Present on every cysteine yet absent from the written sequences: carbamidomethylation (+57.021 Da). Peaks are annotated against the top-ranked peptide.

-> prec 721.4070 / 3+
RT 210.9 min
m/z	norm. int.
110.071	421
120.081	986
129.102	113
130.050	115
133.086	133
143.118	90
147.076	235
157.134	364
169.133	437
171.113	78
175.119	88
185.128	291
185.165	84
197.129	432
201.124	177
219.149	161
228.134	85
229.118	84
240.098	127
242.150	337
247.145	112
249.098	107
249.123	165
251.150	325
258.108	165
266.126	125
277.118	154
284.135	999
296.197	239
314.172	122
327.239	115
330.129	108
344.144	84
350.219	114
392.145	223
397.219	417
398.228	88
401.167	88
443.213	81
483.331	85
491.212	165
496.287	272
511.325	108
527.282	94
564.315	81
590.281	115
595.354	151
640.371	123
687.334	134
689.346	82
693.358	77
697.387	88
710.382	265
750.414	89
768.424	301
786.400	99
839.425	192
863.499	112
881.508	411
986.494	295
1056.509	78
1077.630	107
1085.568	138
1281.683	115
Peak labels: 147.076 (y1 +Q), 284.135 (y2 +H), 397.219 (y3 +L), 496.287 (y4 +V), 595.354 (y5 +V), 710.382 (y6 +D), 839.425 (y7 +E), 986.494 (y8 +F), 1085.568 (y9 +V), 1281.683 (y11 +PV), 185.128 (b2 +AL), 242.150 (b3 +G), 511.325 (b6 +LGV), 640.371 (b7 +E), 768.424 (b8 +Q), 881.508 (b9 +L), 1077.630 (b11 +PV), 130.050 (y1-NH3), 266.126 (y2-H2O), 693.358 (y6-NH3), 750.414 (b8-H2O), 863.499 (b9-H2O), 157.134 (a2), 483.331 (a6), 143.118 (LG-CO internal), 169.133 (PV-CO internal), 171.113 (LG internal), 197.129 (PV internal), 201.124 (VE-CO internal), 219.149 (VF-CO internal), 228.134 (GLG internal), 229.118 (VE internal), 240.098 (EQ-H2O internal), 247.145 (VF internal), 249.123 (FE-CO internal), 251.150 (LH internal), 258.108 (EQ internal), 277.118 (FE internal), 296.197 (PVV internal), 314.172 (DVV internal), 344.144 (EDV internal), 350.219 (VLH internal), 392.145 (FED internal), 443.213 (EDVV internal), 491.212 (VFED internal), 687.334 (PVVFED internal), 110.071 (immonium H), 120.081 (immonium F)
Candidate peptides:
1) ALGLGVEQLPVVFEDVVLHQ, probability 0.99
Molecular formula: C100H160N24O29
Mass error: +9.6 ppm
Explained intensity: 87%
Bonds covered: 15 of 19
Residues whose order the peaks leave open: A1-L2, L4-V6, P10-V11

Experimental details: The biological source of the sample is Homo sapiens. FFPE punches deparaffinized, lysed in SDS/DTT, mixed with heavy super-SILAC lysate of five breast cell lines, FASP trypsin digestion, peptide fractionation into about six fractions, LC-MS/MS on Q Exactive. The technique used to fragment the peptides was HCD.